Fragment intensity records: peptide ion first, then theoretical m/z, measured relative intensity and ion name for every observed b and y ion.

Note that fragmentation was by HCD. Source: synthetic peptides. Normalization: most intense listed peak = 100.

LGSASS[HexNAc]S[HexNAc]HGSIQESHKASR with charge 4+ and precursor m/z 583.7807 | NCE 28
171.113 99 b_2
175.119 15 y_1
258.145 49 b_3
262.151 12 y_2
299.675 13 y_5++
333.188 74 y_3
343.191 44 y_6++
407.712 17 y_7++
416.214 14 b_5
461.283 65 y_4
471.741 14 y_8++
598.342 22 y_5
600.310 77 y_11++
668.839 100 y_12++
685.374 54 y_6
814.417 41 y_7
942.475 24 y_8
1055.559 14 y_9
1199.613 56 y_11

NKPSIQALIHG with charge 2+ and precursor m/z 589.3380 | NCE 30
213.098 28 y_2
243.145 22 b_2
326.182 7 y_3
340.198 1 b_3
439.266 5 y_4
468.269 26 y_9++
510.303 6 y_5
532.317 6 y_10++
551.822 3 b_10++
638.362 5 y_6
739.410 1 b_7
751.446 3 y_7
838.478 7 y_8
852.494 4 b_8
935.531 100 y_9
965.578 8 b_9

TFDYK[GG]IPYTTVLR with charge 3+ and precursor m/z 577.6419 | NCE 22
175.119 2 y_1
249.123 26 b_2
288.203 2 y_2
295.187 4 y_5++
364.150 11 b_3
385.179 3 b_5++
387.271 4 y_3
425.245 100 y_7++
441.721 14 b_6++
481.787 5 y_8++
488.319 14 y_4
490.248 4 b_7++
527.214 4 b_4
571.779 4 b_8++
589.367 33 y_5
602.856 10 y_9++
684.388 10 y_10++
741.901 42 y_11++
752.430 14 y_6
769.352 15 b_5
815.435 5 y_12++
849.483 80 y_7
882.436 46 b_6
962.567 9 y_8
1142.552 2 b_8

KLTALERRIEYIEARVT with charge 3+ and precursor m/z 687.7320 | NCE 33
120.066 4 y_1
219.134 1 y_2
242.186 2 b_2
446.272 8 y_4
484.804 2 b_8++
605.867 5 b_10++
625.349 2 y_10++
656.398 3 b_6
687.399 11 b_11++
688.399 100 y_6
703.399 8 y_11++
808.462 8 b_13++
843.981 2 b_14++
851.462 5 y_7
910.505 2 y_15++

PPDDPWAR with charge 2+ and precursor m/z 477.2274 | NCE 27
175.119 8 y_1
195.113 3 b_2
246.156 2 y_2
265.148 2 y_4++
310.140 5 b_3
425.167 54 b_4
428.701 100 y_7++
432.235 2 y_3
529.288 99 y_4
644.315 20 y_5
708.299 3 b_6
759.342 20 y_6
779.336 3 b_7
856.395 89 y_7

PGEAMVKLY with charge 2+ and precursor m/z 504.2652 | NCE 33
155.081 72 b_2
182.081 50 y_1
284.124 93 b_3
295.165 57 y_2
355.161 78 b_4
357.186 7 b_7++
413.728 59 b_8++
423.260 67 y_3
486.202 100 b_5
522.329 22 y_4
585.270 76 b_6
653.369 13 y_5
713.365 41 b_7
724.406 16 y_6
826.449 9 b_8
853.449 11 y_7
910.470 41 y_8

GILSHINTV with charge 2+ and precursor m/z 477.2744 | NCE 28
110.071 6 immonium H
118.086 37 y_1
171.113 63 b_2
219.134 62 y_2
284.197 8 b_3
333.177 2 y_3
368.211 2 b_7++
371.229 2 b_4
392.222 4 y_7++
418.735 5 b_8++
446.261 4 y_4
508.288 16 b_5
583.320 17 y_5
621.372 28 b_6
670.352 36 y_6
735.415 45 b_7
783.436 100 y_7
836.462 30 b_8

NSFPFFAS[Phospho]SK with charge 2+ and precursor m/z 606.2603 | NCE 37
147.113 100 y_1
202.082 88 b_2
349.151 62 b_3
619.249 15 y_5
863.370 35 y_7

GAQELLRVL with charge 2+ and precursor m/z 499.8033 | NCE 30
129.066 33 b_2
132.102 10 y_1
231.170 13 y_2
257.124 24 b_3
307.223 5 y_5++
384.722 10 b_7++
386.167 19 b_4
387.271 56 y_3
435.774 5 y_7++
500.355 88 y_4
612.335 1 b_6
613.440 77 y_5
742.482 100 y_6
768.436 17 b_7
867.505 7 b_8
870.541 18 y_7

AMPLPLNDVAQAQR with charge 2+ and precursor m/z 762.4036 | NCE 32
175.119 7 y_1
203.085 12 b_2
300.138 18 b_3
303.178 2 y_2
374.215 4 y_3
413.222 3 b_4
502.273 6 y_4
556.296 71 y_10++
573.310 17 y_5
612.838 6 y_11++
661.365 8 y_12++
672.379 15 y_6
787.406 10 y_7
901.449 29 y_8
1014.533 11 y_9
1111.585 100 y_10
1224.670 5 y_11
1321.722 14 y_12

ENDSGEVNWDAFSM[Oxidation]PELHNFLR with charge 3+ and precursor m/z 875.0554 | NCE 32
175.119 17 y_1
244.093 10 b_2
288.203 6 y_2
343.690 3 y_5++
359.120 8 b_3
400.232 1 y_6++
435.271 10 y_3
446.152 3 b_4
503.173 5 b_5
513.280 26 y_8++
549.314 24 y_4
586.798 6 y_9++
630.314 11 y_10++
632.216 6 b_6
686.373 33 y_5
703.848 9 y_11++
731.284 3 b_7
739.366 15 y_12++
796.880 14 y_13++
799.457 19 y_6
845.327 1 b_8
889.920 11 y_14++
928.500 6 y_7
946.941 13 y_15++
996.475 8 y_16++
1025.553 100 y_8
1060.997 1 y_17++
1089.507 3 y_18++
1133.023 3 y_19++
1172.588 9 y_9
1190.537 2 y_20++
1259.620 17 y_10
1406.688 7 y_11
1477.726 5 y_12
1592.753 5 y_13